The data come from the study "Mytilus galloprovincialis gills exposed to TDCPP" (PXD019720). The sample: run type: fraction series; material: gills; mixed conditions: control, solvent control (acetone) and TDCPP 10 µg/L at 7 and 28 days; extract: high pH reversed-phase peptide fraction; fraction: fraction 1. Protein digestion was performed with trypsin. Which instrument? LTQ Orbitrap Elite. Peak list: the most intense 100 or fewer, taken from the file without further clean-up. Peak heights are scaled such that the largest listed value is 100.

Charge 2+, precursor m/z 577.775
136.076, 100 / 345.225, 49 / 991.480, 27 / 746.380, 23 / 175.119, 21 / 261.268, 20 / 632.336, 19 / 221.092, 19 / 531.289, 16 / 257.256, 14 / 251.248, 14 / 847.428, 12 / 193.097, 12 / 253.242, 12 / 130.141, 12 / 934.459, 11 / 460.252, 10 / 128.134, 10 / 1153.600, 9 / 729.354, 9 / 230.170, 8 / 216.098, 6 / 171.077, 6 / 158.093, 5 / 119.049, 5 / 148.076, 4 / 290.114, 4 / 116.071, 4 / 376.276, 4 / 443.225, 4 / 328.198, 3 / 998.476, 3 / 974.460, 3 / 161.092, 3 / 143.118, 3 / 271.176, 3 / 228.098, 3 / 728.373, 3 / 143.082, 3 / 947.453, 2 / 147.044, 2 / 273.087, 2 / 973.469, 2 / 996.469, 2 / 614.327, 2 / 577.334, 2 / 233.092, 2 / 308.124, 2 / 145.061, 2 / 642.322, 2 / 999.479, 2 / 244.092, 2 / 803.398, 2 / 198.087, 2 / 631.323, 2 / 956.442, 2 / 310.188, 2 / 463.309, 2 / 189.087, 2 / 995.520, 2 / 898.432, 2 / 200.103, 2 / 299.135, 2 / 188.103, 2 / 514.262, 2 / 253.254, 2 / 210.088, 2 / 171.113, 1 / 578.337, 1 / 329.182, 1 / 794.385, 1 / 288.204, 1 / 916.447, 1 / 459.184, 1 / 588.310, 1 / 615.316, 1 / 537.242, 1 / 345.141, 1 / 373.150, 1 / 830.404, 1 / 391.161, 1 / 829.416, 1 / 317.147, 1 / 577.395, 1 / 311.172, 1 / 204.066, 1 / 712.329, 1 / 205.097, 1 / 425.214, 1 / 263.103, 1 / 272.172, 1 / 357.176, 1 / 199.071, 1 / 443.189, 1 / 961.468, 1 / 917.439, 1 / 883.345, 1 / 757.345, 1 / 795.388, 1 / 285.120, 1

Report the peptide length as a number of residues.
It has 11 residues.

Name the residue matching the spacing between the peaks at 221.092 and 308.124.
With a residue mass of 87.032, serine (S) matches the gap of 87.032.

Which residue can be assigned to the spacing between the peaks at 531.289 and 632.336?
A residue mass of 101.048, that of threonine (T), matches the observed gap of 101.047.

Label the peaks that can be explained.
[(175.12, "y1"), (288.20, "y2"), (345.23, "y3"), (460.25, "y4"), (531.29, "y5"), (632.34, "y6"), (746.38, "y7"), (847.43, "y8"), (934.46, "y9"), (991.48, "y10"), (221.09, "b2"), (308.12, "b3"), (158.09, "y1-NH3"), (271.18, "y2-NH3"), (328.20, "y3-NH3"), (443.23, "y4-NH3"), (514.26, "y5-NH3"), (614.33, "y6-H2O"), (615.32, "y6-NH3"), (728.37, "y7-H2O"), (729.35, "y7-NH3"), (829.42, "y8-H2O"), (830.40, "y8-NH3"), (916.45, "y9-H2O"), (917.44, "y9-NH3"), (973.47, "y10-H2O"), (974.46, "y10-NH3"), (290.11, "b3-H2O"), (391.16, "b4-H2O"), (193.10, "a2"), (143.12, "int GL-CO"), (145.06, "int GS"), (161.09, "int ST-CO"), (171.08, "int ST-H2O"), (171.11, "int GL"), (188.10, "int TN-CO"), (189.09, "int ST"), (198.09, "int TN-H2O"), (216.10, "int TN"), (244.09, "int ADG"), (299.14, "int TNT-H2O"), (317.15, "int TNT"), (345.14, "int TADG"), (357.18, "int ADGL"), (136.08, "imm. Y"), (128.13, "reporter"), (130.14, "reporter")]

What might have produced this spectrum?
{"YGSTNTADGLR": 0.99}